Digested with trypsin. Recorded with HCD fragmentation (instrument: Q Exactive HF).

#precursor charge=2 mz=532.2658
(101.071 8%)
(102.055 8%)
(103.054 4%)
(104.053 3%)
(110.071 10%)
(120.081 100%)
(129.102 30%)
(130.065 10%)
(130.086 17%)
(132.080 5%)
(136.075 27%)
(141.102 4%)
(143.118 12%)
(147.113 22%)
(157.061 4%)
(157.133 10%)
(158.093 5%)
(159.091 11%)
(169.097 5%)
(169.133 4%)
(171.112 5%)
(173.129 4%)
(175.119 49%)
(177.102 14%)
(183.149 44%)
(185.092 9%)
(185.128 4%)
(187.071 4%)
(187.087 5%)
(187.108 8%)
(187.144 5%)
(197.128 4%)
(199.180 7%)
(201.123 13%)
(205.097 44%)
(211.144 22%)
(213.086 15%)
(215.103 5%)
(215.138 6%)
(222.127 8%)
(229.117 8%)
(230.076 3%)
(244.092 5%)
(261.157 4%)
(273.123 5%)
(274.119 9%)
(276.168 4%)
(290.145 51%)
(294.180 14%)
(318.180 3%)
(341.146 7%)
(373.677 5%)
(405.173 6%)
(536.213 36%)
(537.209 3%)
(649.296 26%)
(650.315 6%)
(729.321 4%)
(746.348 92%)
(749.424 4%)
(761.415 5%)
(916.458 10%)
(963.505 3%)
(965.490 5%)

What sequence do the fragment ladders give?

Precursor m/z 532.2658, charge 2+, neutral mass 1062.517 Da.

The y series is read from the C-terminus and starts from water plus a proton (19.018):
y1 175.119: +156.101 = R
y2 290.145: +115.026 = D
y3 405.173: +115.028 = D
y4 536.213: +131.040 = M
y5 649.296: +113.083 = L/I
y6 746.348: +97.052 = P
y8 916.458: +170.110 = perhaps A + V, or G + L/I (order unknown)
Spacing between the final y ion and MH+: 147.07 = F

Here is the b series, read from the N-terminus and starting from a proton (1.007):
b2 205.097: +204.090 = perhaps F + G (order unknown)
b3 318.180: +113.083 = L/I

Between the cleavages of b 205.097 and y 916.458, by the precursor mass: 57.02 = G

FGLPLMDDR matches; calculated mass 1062.517 Da. The masses do not tell L from I, so that choice is not read from the ladders.

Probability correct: 99%
Fragment ions:
| m/z | ion |
|---|---|
| 104.05 | imm(M) |
| 120.08 | imm(F) |
| 143.12 | int GL-CO |
| 158.09 | y1-NH3 |
| 171.11 | int GL |
| 175.12 | y1 |
| 177.10 | a2 |
| 183.15 | int LP-CO |
| 187.09 | b2-H2O |
| 205.10 | b2 |
| 211.14 | int LP |
| 290.15 | y2 |
| 318.18 | b3 |
| 373.68 | y6^2+ |
| 405.17 | y3 |
| 536.21 | y4 |
| 649.30 | y5 |
| 729.32 | y6-NH3 |
| 746.35 | y6 |
| 916.46 | y8 |